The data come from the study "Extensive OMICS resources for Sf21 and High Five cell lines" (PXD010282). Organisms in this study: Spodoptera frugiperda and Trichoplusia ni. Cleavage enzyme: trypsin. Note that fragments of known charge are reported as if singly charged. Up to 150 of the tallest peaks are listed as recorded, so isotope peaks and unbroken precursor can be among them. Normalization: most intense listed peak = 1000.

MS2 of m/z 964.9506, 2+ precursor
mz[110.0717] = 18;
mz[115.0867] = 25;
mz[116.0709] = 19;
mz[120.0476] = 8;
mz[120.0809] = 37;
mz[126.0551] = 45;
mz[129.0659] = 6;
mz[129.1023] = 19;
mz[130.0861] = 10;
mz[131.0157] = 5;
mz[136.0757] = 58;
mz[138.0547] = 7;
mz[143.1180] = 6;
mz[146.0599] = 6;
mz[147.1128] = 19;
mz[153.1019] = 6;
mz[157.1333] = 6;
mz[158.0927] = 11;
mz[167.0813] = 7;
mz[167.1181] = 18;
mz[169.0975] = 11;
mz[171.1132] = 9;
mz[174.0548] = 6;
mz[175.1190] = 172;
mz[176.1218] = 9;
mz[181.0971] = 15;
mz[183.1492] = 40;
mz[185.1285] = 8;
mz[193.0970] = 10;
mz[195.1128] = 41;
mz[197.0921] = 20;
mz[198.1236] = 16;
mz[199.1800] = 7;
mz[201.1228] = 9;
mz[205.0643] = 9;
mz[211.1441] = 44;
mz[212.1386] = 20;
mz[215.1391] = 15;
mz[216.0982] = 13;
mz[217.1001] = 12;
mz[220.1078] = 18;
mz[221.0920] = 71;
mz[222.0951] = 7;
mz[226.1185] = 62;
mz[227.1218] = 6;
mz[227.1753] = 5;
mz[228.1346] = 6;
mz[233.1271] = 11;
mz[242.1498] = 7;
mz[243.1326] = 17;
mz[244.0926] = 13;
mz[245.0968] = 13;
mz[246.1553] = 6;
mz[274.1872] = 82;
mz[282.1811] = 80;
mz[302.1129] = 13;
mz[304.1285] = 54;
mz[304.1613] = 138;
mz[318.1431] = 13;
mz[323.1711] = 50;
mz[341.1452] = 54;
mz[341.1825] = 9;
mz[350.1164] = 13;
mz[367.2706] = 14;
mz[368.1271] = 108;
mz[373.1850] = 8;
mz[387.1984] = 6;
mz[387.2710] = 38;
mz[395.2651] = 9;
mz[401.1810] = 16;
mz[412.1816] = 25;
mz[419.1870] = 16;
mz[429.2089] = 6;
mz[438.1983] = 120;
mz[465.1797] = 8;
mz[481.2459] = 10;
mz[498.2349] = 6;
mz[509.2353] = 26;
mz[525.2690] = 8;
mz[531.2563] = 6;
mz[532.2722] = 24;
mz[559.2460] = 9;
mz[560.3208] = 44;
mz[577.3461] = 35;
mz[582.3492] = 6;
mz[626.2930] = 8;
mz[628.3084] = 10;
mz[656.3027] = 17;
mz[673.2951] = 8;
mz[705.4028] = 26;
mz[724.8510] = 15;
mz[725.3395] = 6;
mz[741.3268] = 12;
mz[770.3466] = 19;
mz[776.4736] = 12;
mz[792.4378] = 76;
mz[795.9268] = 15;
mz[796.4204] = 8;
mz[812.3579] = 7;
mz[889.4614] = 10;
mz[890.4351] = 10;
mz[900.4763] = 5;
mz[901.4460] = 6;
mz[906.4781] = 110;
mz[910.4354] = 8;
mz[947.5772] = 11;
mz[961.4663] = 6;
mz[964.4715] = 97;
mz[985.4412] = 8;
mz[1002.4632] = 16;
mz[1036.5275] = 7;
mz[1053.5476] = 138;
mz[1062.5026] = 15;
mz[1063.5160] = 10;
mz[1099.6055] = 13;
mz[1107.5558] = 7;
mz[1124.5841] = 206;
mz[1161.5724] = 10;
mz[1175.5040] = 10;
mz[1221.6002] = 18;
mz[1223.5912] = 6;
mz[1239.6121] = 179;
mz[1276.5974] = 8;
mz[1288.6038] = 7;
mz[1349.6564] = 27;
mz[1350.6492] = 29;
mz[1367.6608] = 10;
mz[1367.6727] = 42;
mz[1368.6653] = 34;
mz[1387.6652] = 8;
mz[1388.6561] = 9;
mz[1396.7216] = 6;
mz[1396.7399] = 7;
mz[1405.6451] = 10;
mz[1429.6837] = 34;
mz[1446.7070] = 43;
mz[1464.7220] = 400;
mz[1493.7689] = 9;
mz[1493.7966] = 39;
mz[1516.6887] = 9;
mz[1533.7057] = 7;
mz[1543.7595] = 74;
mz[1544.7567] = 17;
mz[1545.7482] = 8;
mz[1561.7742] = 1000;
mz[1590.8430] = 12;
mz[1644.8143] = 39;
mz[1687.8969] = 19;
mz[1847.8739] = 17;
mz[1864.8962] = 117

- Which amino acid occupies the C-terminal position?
  Arginine [R].

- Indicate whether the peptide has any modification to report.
  Reportable modification: yes; oxidation on M3 and oxidation to kynurenine on W13.

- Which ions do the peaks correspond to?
  120.0809 -> imm(F), 136.0757 -> imm(Y), 158.0927 -> y1-NH3, 167.1181 -> int. PP-CO, 175.1190 -> y1, 176.1218 -> y1 13C, 193.0970 -> a2, 195.1128 -> int. PP, 198.1236 -> int. PQ-CO, 205.0643 -> int. GM(+15.99), 216.0982 -> int. SQ, 217.1001 -> int. M(+15.99)P-CO, 221.0920 -> b2, 222.0951 -> b2 13C, 226.1185 -> int. PQ, 227.1218 -> int. PQ 13C, 244.0926 -> int. QD, 245.0968 -> int. M(+15.99)P, 274.1872 -> y2, 304.1285 -> b3-CH4SO, 323.1711 -> int. PPQ, 341.1452 -> int. PQD, 350.1164 -> b3-H2O, 368.1271 -> b3, 387.2710 -> y3, 401.1810 -> b4-CH4SO, 412.1816 -> int. PQDA, 438.1983 -> int. PPQD, 465.1797 -> b4, 498.2349 -> b5-CH4SO, 509.2353 -> int. PPQDA, 560.3208 -> y4-NH3, 577.3461 -> y4, 626.2930 -> b6-CH4SO, 656.3027 -> int. PPQDAF, 673.2951 -> int. PQDAFN, 705.4028 -> y5, 792.4378 -> y6, 812.3579 -> b8-CH4SO, 906.4781 -> y7, 1036.5275 -> y8-NH3, 1053.5476 -> y8, 1107.5558 -> y9-NH3, 1124.5841 -> y9, 1221.6002 -> y10-H2O, 1239.6121 -> y10, 1349.6564 -> y11-H2O, 1350.6492 -> y11-NH3, 1367.6727 -> y11, 1368.6653 -> y11 13C, 1446.7070 -> y12-H2O, 1464.7220 -> y12, 1543.7595 -> y13-H2O, 1544.7567 -> y13-H2O 13C, 1545.7482 -> y13-H2O 13C2, 1561.7742 -> y13, 1644.8143 -> y14-CH4SO

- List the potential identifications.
  YGM(+15.99)PPQDAFNSQW(+3.99)LVR 0.90

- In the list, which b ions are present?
  b2, b3 and b4.